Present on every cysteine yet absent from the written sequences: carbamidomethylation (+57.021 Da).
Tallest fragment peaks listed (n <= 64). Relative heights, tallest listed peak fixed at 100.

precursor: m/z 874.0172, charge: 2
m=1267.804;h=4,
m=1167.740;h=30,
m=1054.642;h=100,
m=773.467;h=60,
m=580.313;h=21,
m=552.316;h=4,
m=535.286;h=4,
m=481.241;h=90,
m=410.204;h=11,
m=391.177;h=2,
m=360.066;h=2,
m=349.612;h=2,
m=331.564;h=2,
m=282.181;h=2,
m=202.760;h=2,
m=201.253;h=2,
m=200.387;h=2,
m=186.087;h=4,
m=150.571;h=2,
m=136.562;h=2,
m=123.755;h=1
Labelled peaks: 773.467 is y7+, 1054.642 is y10+, 410.204 is b4+, 481.241 is b5+, 580.313 is b6+, 552.316 is a6+, 186.087 is internal AN, 282.181 is internal PLA
Call: [Gln->pyro-Glu]-QLANAVLPLAPPPPLPR
Confidence: high
PTMs: cyclisation to pyroglutamate on the N-terminus
Molecular formula: C83H135N21O20
Calculated monoisotopic mass: 1746.0192 Da
Mass error: +0.4 ppm
Matched intensity: 83%
Bond coverage: 5 of 16
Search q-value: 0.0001

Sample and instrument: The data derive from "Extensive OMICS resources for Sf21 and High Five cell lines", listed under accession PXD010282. Organisms in this study: Spodoptera frugiperda and Trichoplusia ni. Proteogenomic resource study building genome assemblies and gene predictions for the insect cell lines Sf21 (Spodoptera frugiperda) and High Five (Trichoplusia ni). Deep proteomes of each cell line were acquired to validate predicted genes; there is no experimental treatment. Conditions of this sample: strain: High Five; material: cells; extract: tryptic peptides, high pH reversed-phase prefractionated; method: MaxQuant Andromeda peak list, HCD FTMS. Digestion: trypsin. The peak lists were processed by MaxQuant, which moves fragments of known charge to their 1+ m/z.